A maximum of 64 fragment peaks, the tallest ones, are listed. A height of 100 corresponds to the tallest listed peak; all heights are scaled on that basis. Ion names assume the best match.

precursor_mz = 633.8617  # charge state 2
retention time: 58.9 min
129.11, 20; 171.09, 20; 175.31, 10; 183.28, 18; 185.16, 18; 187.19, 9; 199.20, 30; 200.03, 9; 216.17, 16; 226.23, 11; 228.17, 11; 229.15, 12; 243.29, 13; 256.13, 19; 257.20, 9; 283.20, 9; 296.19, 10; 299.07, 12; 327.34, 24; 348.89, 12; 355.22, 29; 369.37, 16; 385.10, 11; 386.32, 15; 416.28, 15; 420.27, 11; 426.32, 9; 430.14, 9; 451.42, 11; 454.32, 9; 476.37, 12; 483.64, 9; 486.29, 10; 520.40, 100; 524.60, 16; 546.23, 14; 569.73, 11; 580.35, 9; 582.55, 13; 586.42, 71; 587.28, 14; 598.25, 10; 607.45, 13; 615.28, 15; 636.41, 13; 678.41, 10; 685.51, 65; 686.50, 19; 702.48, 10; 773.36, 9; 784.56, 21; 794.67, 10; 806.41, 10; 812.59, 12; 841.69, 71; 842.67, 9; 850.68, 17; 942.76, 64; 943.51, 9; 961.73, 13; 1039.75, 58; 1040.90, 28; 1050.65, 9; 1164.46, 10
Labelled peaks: [(175.31, "y1"), (386.32, "y3"), (586.42, "y5"), (685.51, "y6"), (784.56, "y7"), (841.69, "y8"), (942.76, "y9"), (1039.75, "y10"), (520.40, "y10^2+"), (129.11, "b2"), (228.17, "b3"), (426.32, "b5"), (582.55, "b7"), (587.28, "y5 isotope"), (686.50, "y6 isotope"), (842.67, "y8 isotope"), (1040.90, "y10 isotope")]
Peptide matches:
* AGVPTGVVSIPNR (0.99)
Modifications: none
Chemical formula: C55H95N17O17
Error: -0.3 ppm
Explained intensity: 49%
Protein: Endoglucanase, putative (DR_0229, Q9RXS7)
Residues: 327-339
Residues whose order the peaks leave open: A1-G2, S9-I10, P11-N12

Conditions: Protein digestion was performed with trypsin. Fragmentation = HCD. Fragment tolerance: 0.5 m/z.